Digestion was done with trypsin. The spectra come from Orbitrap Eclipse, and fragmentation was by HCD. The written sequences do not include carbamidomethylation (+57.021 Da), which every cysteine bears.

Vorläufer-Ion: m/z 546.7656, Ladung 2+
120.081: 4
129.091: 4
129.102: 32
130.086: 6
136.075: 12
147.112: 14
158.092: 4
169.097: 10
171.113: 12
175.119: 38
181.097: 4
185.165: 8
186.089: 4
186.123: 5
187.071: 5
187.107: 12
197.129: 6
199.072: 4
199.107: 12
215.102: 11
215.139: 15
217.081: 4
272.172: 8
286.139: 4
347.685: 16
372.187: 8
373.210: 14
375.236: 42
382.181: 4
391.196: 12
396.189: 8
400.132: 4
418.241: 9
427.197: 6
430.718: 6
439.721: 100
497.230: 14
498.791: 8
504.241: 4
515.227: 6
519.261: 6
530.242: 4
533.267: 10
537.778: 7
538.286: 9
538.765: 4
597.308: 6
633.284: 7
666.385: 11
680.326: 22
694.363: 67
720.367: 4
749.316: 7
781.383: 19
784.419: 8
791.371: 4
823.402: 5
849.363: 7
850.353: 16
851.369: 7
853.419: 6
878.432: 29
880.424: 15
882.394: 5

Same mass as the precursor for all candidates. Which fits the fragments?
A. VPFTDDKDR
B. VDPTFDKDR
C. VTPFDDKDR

B, which is VDPTFDKDR.

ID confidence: 0.99
Identified fragments: 120.08 (immonium F), 158.09 (y1-17), 175.12 (y1), 187.11 (a2), 215.10 (b2), 391.20 (y6(2+)), 418.24 (y3), 430.72 (y7-18(2+)), 439.72 (y7(2+)), 497.23 (y8(2+)), 533.27 (y4), 680.33 (y5), 781.38 (y6), 878.43 (y7)